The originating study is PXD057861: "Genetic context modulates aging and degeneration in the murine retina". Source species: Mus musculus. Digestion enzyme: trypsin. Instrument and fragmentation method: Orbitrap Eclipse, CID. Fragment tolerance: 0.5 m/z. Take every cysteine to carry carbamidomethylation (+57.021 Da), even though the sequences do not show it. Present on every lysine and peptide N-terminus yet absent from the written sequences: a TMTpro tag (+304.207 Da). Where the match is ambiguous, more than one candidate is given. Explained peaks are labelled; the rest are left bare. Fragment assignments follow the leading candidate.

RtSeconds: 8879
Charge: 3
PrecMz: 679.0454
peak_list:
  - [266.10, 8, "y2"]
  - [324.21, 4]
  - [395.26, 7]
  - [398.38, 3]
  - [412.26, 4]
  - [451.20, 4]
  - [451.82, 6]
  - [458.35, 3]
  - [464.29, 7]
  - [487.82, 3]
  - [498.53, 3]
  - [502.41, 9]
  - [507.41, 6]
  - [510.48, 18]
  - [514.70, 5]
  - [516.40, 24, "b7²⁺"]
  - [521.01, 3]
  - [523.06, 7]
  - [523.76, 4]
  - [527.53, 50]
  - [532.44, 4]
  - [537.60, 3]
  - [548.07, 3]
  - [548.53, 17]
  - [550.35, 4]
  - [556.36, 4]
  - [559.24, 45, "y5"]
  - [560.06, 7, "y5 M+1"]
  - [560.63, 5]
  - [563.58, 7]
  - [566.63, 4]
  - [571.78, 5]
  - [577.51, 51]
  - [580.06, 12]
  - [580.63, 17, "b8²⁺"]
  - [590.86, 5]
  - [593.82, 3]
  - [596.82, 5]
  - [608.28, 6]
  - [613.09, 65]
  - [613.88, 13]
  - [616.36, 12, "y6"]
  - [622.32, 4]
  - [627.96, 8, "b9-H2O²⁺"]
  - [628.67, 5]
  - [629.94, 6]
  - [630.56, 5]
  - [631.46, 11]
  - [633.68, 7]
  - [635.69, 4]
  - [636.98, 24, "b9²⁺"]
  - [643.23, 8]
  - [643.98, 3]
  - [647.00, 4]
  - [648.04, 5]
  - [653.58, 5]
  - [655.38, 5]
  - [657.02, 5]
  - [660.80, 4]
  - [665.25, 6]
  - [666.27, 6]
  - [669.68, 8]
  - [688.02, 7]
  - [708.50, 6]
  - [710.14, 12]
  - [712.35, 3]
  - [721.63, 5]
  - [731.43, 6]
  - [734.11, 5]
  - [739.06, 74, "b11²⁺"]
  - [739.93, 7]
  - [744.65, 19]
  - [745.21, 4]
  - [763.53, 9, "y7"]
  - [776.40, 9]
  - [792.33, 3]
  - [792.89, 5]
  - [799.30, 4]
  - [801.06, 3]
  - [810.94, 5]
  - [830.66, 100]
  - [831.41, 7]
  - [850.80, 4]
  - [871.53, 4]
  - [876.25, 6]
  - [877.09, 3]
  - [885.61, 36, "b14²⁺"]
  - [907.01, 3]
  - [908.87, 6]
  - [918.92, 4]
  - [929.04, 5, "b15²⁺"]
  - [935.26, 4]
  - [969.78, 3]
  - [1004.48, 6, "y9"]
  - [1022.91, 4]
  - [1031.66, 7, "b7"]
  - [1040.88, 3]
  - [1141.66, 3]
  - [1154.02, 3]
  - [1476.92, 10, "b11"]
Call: SLVVNTIQLFGPPVSC [90%]
Modifications: only the fixed ones | Calculated mass: 2034.1144 Da | Precursor error: -0.0 ppm | Intensity explained: 29% | Bonds covered: 7 of 15 | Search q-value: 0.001 | Protein match: EKC/KEOPS complex subunit Lage3 (Lage3, Q9CR70) | Protein's organism: Mus musculus | Specificity: one end was not made by the enzyme | Residues whose order the peaks leave open: S1-I7, P12-V14